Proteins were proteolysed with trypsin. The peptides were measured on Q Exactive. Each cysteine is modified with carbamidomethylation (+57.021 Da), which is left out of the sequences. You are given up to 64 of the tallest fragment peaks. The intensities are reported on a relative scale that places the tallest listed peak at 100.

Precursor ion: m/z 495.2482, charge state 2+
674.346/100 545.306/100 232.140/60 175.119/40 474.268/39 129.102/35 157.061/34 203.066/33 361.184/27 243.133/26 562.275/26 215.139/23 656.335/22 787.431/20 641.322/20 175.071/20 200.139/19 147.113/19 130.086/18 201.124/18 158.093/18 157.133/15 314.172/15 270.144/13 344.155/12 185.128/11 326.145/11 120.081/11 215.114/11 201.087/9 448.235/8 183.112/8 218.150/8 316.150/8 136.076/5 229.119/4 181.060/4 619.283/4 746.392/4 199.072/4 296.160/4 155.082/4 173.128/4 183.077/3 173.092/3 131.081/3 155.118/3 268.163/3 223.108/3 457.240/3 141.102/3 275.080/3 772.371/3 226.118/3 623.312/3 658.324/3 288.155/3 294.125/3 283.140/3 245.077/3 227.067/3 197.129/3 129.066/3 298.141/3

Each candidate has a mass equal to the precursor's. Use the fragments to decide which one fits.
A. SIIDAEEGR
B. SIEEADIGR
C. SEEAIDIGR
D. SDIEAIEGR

The answer is SDIEAIEGR, option D. Tally of matched b and y ions: 4 for A, 3 for B, 2 for C and 9 for D.

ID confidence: 99%
Ions assigned: 674.346 y6, 545.306 y5, 232.140 y2, 175.119 y1, 474.268 y4, 203.066 b2, 361.184 y3, 243.133 internal IE, 215.139 internal IE-28, 656.335 y6-18, 787.431 y7, 175.071 a2, 201.124 internal DI-28, 158.093 y1-17, 157.133 internal AI-28, 314.172 internal IEA, 344.155 y3-17, 185.128 internal AI, 215.114 y2-17, 201.087 internal EA, 316.150 b3, 229.119 internal DI, 296.160 internal IEA-18, 183.077 internal EA-18, 173.092 internal EA-28, 457.240 y4-17, 288.155 a3, 298.141 b3-18